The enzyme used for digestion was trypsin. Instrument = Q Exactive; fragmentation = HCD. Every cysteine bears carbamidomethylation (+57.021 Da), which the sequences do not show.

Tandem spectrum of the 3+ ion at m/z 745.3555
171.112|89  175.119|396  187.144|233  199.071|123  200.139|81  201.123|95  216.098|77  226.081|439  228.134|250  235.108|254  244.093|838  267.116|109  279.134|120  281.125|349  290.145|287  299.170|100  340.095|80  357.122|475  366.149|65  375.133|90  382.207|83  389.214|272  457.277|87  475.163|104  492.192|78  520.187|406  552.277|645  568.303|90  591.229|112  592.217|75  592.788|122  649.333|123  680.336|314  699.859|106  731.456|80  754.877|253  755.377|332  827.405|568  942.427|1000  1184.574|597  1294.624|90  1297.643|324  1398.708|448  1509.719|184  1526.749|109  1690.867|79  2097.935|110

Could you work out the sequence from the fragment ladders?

The precursor at m/z 745.3555 with charge 3+ has a neutral mass of 2233.045 Da.

y series, read from the C-terminus, starting from water plus a proton (19.018):
y1 175.119: +156.101 = R
y2 290.145: +115.026 = D
y3 389.214: +99.069 = V
y4 552.277: +163.063 = Y
y5 680.336: +128.059 = Q
y6 827.405: +147.069 = F
y7 942.427: +115.022 = D
y? 1184.574: +242.147 = possibly K + N
y? 1297.643: +113.069 = L/I
y? 1398.708: +101.065 = T
y? 1526.749: +128.041 = Q
Going from the last y ion to the whole peptide (MH+): 707.30 = an unresolved gap

b series, read from the N-terminus, beginning at a proton (1.007):
b2 244.093: +243.086 = possibly D + Q, or E + N, or G + W
b3 375.133: +131.040 = M

Between the cleavages of b 375.133 and y 1526.749, by the precursor mass: 333.18 = an unresolved gap

The steps fix {243.086}M{333.18}QTL{242.147}DFQYVDR, where a mass stands for residues that they leave open. Each L may be isoleucine.

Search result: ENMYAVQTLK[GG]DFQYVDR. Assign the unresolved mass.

243.086 Da is EN, whose residues add up to 243.086.
333.18 Da is YAV, whose residues add up to 333.169.
242.147 Da is K[GG], whose residues add up to 242.138.
Total: 2233.047 Da calculated, 2233.045 Da from the precursor.

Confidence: 0.99
Peak assignments:
AV internal: 171.112
y1+: 175.119
VQ-CO internal: 200.139
a2+: 216.098
b2-H2O+: 226.081
VQ internal: 228.134
YA internal: 235.108
b2+: 244.093
y2+: 290.145
AVQ internal: 299.170
b3-H2O+: 357.122
MYA internal: 366.149
b3+: 375.133
y3+: 389.214
TLK[GG] internal: 457.277
b4-H2O+: 520.187
y4+: 552.277
b5-H2O+: 591.229
y8++: 592.788
y9++: 649.333
y5+: 680.336
y10++: 699.859
y11-H2O++: 754.877
y11-NH3++: 755.377
y6+: 827.405
y7+: 942.427
y8+: 1184.574
y9+: 1297.643
y10+: 1398.708
y11-NH3+: 1509.719
y11+: 1526.749